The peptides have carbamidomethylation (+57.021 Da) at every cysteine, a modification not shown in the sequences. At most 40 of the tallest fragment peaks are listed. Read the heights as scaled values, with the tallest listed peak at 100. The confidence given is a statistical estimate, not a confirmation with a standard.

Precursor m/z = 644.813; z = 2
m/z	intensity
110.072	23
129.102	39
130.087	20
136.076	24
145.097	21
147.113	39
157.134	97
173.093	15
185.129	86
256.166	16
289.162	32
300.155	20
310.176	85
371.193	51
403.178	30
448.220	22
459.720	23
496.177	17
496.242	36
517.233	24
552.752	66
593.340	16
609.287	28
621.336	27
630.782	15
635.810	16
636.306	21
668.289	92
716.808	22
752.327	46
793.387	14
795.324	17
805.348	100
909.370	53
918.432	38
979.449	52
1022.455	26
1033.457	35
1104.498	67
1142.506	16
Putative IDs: {"ALADLHGDGEYK": "near certain, 99%"}
Formula: C56H85N15O20 | Source protein: BBSome complex member BBS1 (BBS1, Q8NFJ9) | Position in protein: 42-53 | Species: Homo sapiens
Ions assigned: 110.072 is immonium H, 129.102 is y1-H2O, 130.087 is y1-NH3, 136.076 is immonium Y, 147.113 is y1, 157.134 is a2, 185.129 is b2, 256.166 is b3, 300.155 is internal LAD, 310.176 is y2, 371.193 is b4, 403.178 is y7^2, 459.720 is y8^2, 496.242 is y4, 517.233 is y9^2, 552.752 is y10^2, 593.340 is a6, 621.336 is b6, 635.810 is parent-H2O^2, 636.306 is parent-NH3^2, 668.289 is y6, 793.387 is b8, 805.348 is y7, 918.432 is y8, 979.449 is b10, 1033.457 is y9, 1104.498 is y10, 1142.506 is b11

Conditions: Organism of origin: Homo sapiens. Fragmentation was carried out by HCD.